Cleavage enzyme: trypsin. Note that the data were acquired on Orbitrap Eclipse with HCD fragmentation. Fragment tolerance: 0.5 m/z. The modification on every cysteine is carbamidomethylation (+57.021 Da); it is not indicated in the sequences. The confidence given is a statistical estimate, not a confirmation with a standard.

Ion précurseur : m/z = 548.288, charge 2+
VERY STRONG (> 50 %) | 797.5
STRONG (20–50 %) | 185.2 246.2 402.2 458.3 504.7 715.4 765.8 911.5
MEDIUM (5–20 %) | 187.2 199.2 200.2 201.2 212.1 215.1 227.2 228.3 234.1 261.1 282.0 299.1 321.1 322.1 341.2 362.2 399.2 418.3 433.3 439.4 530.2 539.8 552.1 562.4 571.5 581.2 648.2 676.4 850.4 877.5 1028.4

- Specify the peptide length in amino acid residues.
  10 residues long.

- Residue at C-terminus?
  Lysine, K.

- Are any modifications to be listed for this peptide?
  No, nothing to report.

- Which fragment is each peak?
  246.2 -> y2, 458.3 -> y4, 571.5 -> y5, 797.5 -> y7, 399.2 -> y7²⁺, 911.5 -> y8, 504.7 -> y9²⁺, 185.2 -> b2, 299.1 -> b3, 850.4 -> b8, 228.3 -> y2-H2O, 282.0 -> b3-NH3

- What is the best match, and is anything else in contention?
  SPNPELPDVK (confident, 99%)

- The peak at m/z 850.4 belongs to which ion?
  Ion: b8. m/z: 850.4. Corresponds to the first 8 residues (SPNPELPD), charge 1+.

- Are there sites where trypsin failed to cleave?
  Count: 0.

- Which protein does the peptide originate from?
  Vitamin D-binding protein (GC, Q3MHN5, Bos taurus), residues 317 to 326.

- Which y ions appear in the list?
  y2, y4, y5, y7, y8 and y9.